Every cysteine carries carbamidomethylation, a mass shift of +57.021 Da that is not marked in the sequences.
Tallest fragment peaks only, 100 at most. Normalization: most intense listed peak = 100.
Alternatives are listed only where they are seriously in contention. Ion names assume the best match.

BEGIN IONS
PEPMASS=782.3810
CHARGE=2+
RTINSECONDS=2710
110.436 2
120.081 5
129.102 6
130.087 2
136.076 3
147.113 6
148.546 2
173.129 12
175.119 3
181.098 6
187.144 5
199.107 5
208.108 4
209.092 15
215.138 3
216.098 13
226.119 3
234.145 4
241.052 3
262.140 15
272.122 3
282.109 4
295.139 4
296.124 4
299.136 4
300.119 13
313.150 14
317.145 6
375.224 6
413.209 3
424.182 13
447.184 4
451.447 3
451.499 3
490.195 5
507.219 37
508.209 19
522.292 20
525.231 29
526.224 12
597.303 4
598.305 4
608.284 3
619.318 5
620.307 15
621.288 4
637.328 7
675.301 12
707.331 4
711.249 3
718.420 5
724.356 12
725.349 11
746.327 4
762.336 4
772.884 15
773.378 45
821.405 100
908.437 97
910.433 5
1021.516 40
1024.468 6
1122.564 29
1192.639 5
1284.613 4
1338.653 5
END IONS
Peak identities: 147.11: y1, 262.14: y2, 375.22: y3, 522.29: y4, 637.33: y5, 724.36: y6, 821.41: y7, 908.44: y8, 1021.52: y9, 1122.56: y10, 1338.65: y12, 226.12: b2, 313.15: b3, 129.10: y1-H2O, 130.09: y1-NH3, 619.32: y5-H2O, 707.33: y6-NH3, 208.11: b2-H2O, 209.09: b2-NH3, 295.14: b3-H2O, 296.12: b3-NH3, 424.18: b4-H2O, 525.23: b5-H2O, 725.35: b7-H2O, 1024.47: b10-H2O, 1284.61: b12-H2O, 773.38: parent-H2O 2+, 187.14: TL-CO internal, 215.14: TL internal, 272.12: SPS internal, 282.11: PSD-H2O internal, 300.12: PSD internal, 675.30: PSDFLD internal, 120.08: immonium F
Hits:
* QPSQ[+0.9840]TLSPSDFLDK | confident, 99%
Modified residues: deamidation on Q4; Molecular formula: C68H106N16O26; Calculated monoisotopic mass: 1562.7464 Da; Error: +0.7 ppm; Backbone bonds with an ion: 12 of 13; From protein: Glycine receptor subunit alpha-2 (GLRA2, P23416); Location: 37-50; Order taken from the database: Q1-P2

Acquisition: The sample under study is from Homo sapiens. Proteins were subjected to digestion with trypsin. Precursors were fragmented using HCD.